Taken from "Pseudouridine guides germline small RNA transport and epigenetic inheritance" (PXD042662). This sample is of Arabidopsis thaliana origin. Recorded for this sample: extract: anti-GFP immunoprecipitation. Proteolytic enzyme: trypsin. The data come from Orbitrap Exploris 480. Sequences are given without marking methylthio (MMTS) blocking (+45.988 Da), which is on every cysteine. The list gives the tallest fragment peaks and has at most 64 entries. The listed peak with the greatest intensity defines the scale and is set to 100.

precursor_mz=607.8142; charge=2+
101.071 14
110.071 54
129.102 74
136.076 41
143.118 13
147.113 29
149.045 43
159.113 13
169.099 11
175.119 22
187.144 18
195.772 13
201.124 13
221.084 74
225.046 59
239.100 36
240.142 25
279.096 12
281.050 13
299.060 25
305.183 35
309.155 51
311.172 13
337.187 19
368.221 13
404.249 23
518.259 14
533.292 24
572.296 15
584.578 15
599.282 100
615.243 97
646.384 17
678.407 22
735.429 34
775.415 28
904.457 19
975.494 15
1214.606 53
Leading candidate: (pyro)-QKAEEIEVTGK [0.99]
Mods: cyclisation to pyroglutamate on the N-terminus
Elemental formula: C52H87N13O20
Error: -4.3 ppm
Share of listed intensity explained: 24%
Residues whose order the peaks leave open: Q1-K2, T9-G10
Annotation: 147.11 (y(1)), 305.18 (y(3)), 404.25 (y(4)), 533.29 (y(5)), 646.38 (y(6)), 775.42 (y(7)), 904.46 (y(8)), 975.49 (y(9)), 311.17 (b(3)), 129.10 (y(1)-H2O), 101.07 (immonium Q)